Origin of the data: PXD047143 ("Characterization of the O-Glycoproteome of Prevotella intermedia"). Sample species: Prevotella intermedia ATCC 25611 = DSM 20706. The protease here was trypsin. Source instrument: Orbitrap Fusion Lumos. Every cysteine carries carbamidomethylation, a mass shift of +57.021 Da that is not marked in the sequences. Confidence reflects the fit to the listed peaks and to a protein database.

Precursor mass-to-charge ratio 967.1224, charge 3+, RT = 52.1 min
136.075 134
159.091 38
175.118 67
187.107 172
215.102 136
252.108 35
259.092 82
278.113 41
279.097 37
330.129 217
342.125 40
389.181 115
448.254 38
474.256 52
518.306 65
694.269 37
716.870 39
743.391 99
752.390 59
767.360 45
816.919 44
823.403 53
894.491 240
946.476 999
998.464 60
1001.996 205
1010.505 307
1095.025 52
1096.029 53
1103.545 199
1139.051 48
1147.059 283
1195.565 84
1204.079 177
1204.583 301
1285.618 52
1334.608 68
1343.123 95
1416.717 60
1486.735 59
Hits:
  AE(me)DYNSWQPYQAYFLDGRYPFVR | strong, 90%
Formula: C137H183N33O38; Precursor mass error: +1.8 ppm; Explained intensity: 89%; Bond coverage: 12 of 22; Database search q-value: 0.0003; Neutral mass: 2898.345 Da; Stretches of unproven order: A1-E2, P9-Q11, Y13-D16, G17-Y19, P20-V22
Matched peaks: 175.118: y1; 518.306: y4; 894.491: y7; 716.870: y11++; 752.390: y12++; 946.476: y15++; 1010.505: y16++; 1103.545: y17++; 1147.059: y18++; 1204.079: y19++; 1285.618: y20++; 1343.123: y21++; 215.102: b2; 330.129: b3; 694.269: b6; 1486.735: y12-NH3; 743.391: y12-H2O++; 1001.996: y16-NH3++; 1095.025: y17-NH3++; 1195.565: y19-NH3++; 1334.608: y21-NH3++; 187.107: a2; 259.092: E(me)D internal; 278.113: YN internal; 279.097: DY internal; 389.181: QPY internal; 136.075: immonium Y; 159.091: immonium W; 1204.583: y19++ M+1